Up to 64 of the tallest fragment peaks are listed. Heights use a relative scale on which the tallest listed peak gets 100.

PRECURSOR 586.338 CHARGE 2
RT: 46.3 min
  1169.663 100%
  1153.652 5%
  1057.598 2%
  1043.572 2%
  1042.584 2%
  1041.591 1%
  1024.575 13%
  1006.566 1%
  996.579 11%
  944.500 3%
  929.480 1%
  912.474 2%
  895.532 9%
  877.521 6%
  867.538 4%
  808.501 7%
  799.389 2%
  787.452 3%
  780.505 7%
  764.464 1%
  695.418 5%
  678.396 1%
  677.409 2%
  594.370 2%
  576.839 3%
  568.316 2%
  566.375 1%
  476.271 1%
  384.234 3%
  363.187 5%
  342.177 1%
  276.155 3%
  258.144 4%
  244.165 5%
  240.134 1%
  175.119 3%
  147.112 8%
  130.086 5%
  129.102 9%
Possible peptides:
1. KVNDNVEIIK: probable, 90%
Monoisotopic mass: 1170.6608 Da
Intensity explained: 12%
Protein: Uncharacterized protein (g.37650, A0A1B6GP07)
Location: 229-238
Ion assignments: y1 at 147.112, y8 at 944.500, y9 at 1043.572, b7 at 799.389, b8 at 912.474, y1-18 at 129.102, y1-17 at 130.086
Likely co-fragmented peptide: LNRPLTLSEK (2+, m/z 585.85): y2 at 276.155, y3 at 363.187, b3 at 384.234, y4 at 476.271, b5 at 594.370, b6 at 695.418, y7 at 787.452, b7 at 808.501, b8 at 895.532, b9 at 1024.575, y9 at 1057.598

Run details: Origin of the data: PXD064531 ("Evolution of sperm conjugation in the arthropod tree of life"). Conditions of this sample: organism: Cuerna striata; material: spermatostyles (pooled from several males); extract: SDS-PAGE gel slice, in-gel tryptic digest; fraction: gel slice 2. Cleaved with trypsin. Measured on Orbitrap Fusion Lumos.